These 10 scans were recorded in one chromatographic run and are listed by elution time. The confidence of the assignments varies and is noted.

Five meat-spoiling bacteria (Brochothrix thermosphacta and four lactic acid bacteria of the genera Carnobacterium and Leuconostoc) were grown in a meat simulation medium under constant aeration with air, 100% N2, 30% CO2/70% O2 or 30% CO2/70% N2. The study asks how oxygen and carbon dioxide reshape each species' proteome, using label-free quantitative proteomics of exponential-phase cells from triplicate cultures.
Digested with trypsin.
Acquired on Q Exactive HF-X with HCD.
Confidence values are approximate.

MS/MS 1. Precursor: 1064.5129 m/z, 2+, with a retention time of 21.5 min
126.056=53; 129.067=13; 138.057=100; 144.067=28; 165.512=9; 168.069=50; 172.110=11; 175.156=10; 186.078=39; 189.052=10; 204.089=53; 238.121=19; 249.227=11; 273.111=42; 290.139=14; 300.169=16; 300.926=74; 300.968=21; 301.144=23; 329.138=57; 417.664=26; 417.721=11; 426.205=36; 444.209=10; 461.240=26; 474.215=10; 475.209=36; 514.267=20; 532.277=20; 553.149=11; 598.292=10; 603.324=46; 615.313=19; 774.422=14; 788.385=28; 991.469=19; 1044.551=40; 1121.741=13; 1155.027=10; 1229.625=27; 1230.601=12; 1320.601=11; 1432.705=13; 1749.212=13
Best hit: no peptide assigned

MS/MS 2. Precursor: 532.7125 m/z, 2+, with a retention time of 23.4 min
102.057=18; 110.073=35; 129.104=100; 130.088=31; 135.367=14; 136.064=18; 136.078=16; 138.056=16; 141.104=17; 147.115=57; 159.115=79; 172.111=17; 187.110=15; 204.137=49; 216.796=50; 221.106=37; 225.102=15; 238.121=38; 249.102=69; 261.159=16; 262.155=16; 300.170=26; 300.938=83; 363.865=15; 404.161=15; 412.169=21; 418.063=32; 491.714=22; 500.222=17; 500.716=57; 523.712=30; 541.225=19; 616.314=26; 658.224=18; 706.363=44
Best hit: unassigned

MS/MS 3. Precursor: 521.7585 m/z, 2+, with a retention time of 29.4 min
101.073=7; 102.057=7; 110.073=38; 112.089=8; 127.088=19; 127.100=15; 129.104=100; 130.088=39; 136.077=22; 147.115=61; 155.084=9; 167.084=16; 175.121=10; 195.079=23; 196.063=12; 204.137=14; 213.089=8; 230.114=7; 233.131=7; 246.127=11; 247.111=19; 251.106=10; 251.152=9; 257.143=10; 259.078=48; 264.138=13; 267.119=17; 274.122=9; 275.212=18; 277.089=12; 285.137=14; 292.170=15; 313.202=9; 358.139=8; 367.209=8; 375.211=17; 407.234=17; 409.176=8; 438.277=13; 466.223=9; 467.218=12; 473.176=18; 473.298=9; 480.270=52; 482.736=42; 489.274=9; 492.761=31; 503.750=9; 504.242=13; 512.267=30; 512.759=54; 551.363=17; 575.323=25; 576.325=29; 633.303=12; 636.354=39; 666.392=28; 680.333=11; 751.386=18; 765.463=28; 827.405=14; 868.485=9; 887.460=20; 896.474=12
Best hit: QYTQFGNGK [speculative, 35%]
Peak assignments:
101.07 → a1
130.09 → y1-NH3
136.08 → immonium Y
147.12 → y1
204.14 → y2
264.14 → a2
274.12 → b2-H2O
633.30 → y6-NH3
751.39 → y7

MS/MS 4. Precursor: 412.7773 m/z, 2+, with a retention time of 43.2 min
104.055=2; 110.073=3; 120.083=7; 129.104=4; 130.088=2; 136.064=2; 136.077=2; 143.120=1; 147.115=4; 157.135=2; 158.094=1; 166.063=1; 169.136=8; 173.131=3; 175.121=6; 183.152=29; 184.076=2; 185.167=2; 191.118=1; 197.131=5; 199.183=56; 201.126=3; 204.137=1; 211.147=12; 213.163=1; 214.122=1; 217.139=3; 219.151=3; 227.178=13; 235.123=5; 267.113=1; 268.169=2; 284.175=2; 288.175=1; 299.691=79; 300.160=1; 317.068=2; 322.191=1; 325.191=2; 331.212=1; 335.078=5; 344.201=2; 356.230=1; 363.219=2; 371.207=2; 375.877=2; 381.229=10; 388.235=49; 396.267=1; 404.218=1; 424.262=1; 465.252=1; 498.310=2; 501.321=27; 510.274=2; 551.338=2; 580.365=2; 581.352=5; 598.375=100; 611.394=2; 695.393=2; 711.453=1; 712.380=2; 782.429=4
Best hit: IIPLGGVR [good, 95%]
Elemental formula: C38H69N11O9; Mass error: +14.6 ppm; Species: Carnobacterium maltaromaticum; Order not fixed by the main ion series: G6-V7
Peak assignments:
158.09 → y1-NH3
175.12 → y1
183.15 → internal IP-CO
199.18 → a2
211.15 → internal IP
214.12 → internal GGV
227.18 → b2
268.17 → internal PLG
299.69 → y6^2
325.19 → internal PLGG
331.21 → y3
356.23 → y7^2
371.21 → y4-NH3
388.24 → y4
424.26 → internal PLGGV
501.32 → y5
581.35 → y6-NH3
598.38 → y6

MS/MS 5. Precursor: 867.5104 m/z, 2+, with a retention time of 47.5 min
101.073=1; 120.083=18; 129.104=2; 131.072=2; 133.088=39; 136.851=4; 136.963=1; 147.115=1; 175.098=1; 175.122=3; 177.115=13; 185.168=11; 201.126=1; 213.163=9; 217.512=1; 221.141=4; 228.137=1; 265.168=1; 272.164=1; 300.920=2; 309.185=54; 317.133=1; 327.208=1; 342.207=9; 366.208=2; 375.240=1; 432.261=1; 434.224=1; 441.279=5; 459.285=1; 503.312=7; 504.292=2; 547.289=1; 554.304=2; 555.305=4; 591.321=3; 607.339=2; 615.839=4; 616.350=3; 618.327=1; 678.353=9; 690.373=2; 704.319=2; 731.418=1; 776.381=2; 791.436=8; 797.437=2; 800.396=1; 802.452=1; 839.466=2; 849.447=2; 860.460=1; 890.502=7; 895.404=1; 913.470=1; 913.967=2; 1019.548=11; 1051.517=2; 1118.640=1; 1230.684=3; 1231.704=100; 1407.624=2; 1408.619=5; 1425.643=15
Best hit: not identified

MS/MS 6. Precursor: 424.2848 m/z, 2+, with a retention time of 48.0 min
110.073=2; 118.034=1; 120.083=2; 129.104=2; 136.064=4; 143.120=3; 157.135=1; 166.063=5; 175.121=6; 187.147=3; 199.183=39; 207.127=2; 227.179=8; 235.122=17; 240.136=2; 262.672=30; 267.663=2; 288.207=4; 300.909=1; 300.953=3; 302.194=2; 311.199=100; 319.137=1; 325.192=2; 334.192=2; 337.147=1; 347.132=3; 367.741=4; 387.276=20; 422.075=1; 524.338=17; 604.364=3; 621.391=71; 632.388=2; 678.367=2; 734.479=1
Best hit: no confident match

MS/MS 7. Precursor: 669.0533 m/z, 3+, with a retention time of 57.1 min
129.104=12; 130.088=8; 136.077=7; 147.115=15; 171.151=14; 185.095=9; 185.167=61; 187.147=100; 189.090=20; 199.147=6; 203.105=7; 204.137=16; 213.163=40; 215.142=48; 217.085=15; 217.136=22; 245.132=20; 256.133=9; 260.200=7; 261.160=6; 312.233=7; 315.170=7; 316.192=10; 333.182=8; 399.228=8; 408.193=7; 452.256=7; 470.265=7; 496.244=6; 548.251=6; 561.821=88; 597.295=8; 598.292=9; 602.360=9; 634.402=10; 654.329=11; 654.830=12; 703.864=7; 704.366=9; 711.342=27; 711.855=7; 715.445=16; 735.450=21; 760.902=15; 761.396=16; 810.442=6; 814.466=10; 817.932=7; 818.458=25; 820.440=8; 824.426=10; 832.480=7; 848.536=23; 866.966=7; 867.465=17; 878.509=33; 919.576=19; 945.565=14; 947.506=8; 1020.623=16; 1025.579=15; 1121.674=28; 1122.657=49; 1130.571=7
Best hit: RVAFITGSLLEPINGVYR [tentative, 50%]
Peak assignments:
136.08 → immonium Y
704.37 → y6-NH3
814.47 → b8-H2O
818.46 → y7
832.48 → b8
866.97 → y16-NH3^2
945.57 → b9
947.51 → y8

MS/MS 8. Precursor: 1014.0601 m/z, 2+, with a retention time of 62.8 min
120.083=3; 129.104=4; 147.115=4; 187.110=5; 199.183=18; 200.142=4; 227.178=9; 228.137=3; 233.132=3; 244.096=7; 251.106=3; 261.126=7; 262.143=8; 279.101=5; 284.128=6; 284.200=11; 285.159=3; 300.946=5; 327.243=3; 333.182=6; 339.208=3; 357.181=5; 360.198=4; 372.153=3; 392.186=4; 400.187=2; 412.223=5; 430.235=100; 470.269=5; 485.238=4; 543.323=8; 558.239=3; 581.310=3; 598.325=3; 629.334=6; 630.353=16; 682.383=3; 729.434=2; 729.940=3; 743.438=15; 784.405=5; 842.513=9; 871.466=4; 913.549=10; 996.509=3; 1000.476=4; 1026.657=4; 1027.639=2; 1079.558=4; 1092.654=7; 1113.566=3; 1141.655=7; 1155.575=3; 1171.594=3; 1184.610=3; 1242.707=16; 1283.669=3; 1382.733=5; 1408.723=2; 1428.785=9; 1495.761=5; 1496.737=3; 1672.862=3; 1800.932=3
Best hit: LIGADQWTDLAVLSIPADK selected as M+1 [good, 90%]
Elemental formula: C92H148N22O29; Order not fixed by the main ion series: A4-D5
Peak assignments:
129.10 → y1-H2O
147.12 → y1
199.18 → a2
227.18 → b2
244.10 → internal DQ
262.14 → y2
284.13 → internal PAD
284.20 → b3
333.18 → y3
357.18 → internal IGAD
372.15 → internal GADQ
412.22 → y4-H2O
430.24 → y4
470.27 → b5
543.32 → y5
581.31 → b6-NH3
598.33 → b6
630.35 → y6
743.44 → y7
784.41 → b7
842.51 → y8
913.55 → y9
1000.48 → b9
1113.57 → b10
1141.66 → y11
1184.61 → b11
1242.71 → y12
1283.67 → b12
1428.79 → y13

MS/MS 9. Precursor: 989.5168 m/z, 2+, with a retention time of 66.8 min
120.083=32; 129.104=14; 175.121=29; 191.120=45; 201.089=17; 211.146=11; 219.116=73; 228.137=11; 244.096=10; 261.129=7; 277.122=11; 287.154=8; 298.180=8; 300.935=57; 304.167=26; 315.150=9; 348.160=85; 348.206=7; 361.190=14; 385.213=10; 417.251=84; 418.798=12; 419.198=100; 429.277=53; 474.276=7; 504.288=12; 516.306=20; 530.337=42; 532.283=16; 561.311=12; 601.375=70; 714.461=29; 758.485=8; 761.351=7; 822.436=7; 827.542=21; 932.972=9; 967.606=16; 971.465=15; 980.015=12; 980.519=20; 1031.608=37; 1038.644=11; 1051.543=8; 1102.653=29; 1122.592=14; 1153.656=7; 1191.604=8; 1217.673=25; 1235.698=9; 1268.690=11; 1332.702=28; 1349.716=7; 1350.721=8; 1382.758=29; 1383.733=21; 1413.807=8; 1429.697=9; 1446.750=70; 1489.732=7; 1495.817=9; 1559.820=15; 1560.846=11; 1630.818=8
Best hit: not identified

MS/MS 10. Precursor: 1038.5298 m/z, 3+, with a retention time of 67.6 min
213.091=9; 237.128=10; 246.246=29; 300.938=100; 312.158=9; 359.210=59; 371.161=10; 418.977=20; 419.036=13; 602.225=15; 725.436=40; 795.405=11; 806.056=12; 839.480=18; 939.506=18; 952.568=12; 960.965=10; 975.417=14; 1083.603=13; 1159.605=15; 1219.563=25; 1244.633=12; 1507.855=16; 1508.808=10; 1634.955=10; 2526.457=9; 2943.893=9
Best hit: unknown